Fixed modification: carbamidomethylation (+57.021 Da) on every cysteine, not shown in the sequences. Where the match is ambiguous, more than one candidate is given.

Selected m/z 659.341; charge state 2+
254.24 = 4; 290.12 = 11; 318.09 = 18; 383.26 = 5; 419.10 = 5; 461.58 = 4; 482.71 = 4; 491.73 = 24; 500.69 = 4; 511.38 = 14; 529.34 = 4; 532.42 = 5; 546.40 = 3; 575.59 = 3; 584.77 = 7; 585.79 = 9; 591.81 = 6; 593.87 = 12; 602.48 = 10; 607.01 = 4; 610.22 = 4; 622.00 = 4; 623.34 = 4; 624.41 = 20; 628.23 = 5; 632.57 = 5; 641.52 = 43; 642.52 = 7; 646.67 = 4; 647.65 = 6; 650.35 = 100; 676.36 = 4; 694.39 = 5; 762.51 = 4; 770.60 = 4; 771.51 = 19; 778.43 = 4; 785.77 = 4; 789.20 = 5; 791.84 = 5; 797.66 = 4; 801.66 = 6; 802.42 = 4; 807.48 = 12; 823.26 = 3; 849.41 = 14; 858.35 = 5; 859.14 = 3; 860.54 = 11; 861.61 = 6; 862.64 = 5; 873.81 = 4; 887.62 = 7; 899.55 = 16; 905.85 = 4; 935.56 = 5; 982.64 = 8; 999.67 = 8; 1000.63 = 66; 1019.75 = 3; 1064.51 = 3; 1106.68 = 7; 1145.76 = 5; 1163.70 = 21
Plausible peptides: {"MWTQFLQEVK[Label:13C(6)15N(2)]": "very strong"}
Modified residues: a heavy SILAC label on K10
Chemical formula: C55[13C]6H92N12[15N]2O16S
Cleavages seen: 9 of 9
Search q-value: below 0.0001
Matched peaks:
y2: 254.24
y3: 383.26
y4: 511.38
y5: 624.41
y6: 771.51
y7: 899.55
y8: 1000.63
y9^2: 593.87
b2: 318.09
b5: 694.39
b6: 807.48
b7: 935.56
b8: 1064.51
b9: 1163.70
y8-H2O: 982.64
b4-H2O: 529.34
b5-H2O: 676.36
a2: 290.12
precursor-H2O^2: 650.35

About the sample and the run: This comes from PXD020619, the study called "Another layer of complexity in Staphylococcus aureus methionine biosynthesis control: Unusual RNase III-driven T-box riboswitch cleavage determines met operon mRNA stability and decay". Biological source: Staphylococcus aureus subsp. aureus str. Newman. Glass-bead lysis, TCEP reduction, iodoacetamide alkylation, tryptic in-solution digest, C18 ZipTip desalting; nanoLC (20 cm C18, 180 min acetonitrile gradient) on Orbitrap Elite/Velos Pro, full scan at 60,000 resolution, top-20 CID MS/MS in ion trap. Digestion enzyme: trypsin. Fragmentation type: CID. Fragment m/z values are accurate only to about 0.5.